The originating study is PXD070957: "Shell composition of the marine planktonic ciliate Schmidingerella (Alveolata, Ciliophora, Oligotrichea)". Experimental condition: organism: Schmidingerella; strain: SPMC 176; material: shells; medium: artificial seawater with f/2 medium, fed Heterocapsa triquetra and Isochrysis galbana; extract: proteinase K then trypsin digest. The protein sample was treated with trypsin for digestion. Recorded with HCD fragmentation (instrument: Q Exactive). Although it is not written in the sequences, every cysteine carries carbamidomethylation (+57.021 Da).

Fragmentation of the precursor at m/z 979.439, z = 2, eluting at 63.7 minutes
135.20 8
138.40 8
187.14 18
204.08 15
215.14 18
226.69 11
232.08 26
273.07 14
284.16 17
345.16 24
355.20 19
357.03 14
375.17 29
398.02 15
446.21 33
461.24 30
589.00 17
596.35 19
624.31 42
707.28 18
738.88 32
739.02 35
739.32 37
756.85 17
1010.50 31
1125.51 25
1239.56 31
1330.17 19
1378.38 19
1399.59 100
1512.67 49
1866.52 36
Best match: TICALCNDSSLDFNEAK (confident, 99%)
Matched intensity: 54%
Measured neutral mass: 1956.863 Da
Ions assigned:
m/z 461.24: y4
m/z 1010.50: y9
m/z 1125.51: y10 +D
m/z 1239.56: y11 +N
m/z 1399.59: y12 +C
m/z 1512.67: y13 +L
m/z 756.85: y13^2
m/z 215.14: b2 +TI
m/z 375.17: b3 +C
m/z 446.21: b4 +A
m/z 187.14: a2
m/z 204.08: int CA-28
m/z 232.08: int CA
m/z 345.16: int ICA